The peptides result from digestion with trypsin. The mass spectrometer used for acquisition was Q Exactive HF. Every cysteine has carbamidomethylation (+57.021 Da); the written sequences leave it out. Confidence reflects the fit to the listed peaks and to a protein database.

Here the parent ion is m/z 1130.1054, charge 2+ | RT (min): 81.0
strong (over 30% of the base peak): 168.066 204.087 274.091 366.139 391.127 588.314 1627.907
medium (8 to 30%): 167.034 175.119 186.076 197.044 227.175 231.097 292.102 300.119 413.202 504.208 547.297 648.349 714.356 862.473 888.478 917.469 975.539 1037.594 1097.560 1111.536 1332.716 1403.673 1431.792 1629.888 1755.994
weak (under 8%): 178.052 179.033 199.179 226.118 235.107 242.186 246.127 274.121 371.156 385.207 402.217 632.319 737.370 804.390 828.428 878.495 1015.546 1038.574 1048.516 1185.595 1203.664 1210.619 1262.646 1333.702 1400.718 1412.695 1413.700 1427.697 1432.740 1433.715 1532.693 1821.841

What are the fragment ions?
175.119 -> y1 +R; 547.297 -> y4 +PFQ; 648.349 -> y5 +T; 862.473 -> y7 +TI; 1203.664 -> y10 +EVL; 1332.716 -> y11 +Q(+0.98); 1431.792 -> y12 +V; 1627.907 -> y14 +PV; 1755.994 -> y15 +K; 878.495 -> y15^2; 231.097 -> b2 +TE; 391.127 -> b3 +C; 504.208 -> b4 +I; 632.319 -> b5 +K; 828.428 -> b7 +PV; 1185.595 -> b10 +VQ(+0.98)E; 402.217 -> int(CIK)

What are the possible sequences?
TECIKPVVQ(+0.98)EVLTITPFQR (99%)

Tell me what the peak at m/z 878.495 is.
mz=878.495; ion=y15^2; description=the last 15 residues (KPVVQEVLTITPFQR), charge 2+

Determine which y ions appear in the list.
y1, y4, y5, y7, y10, y11, y12, y14 and y15.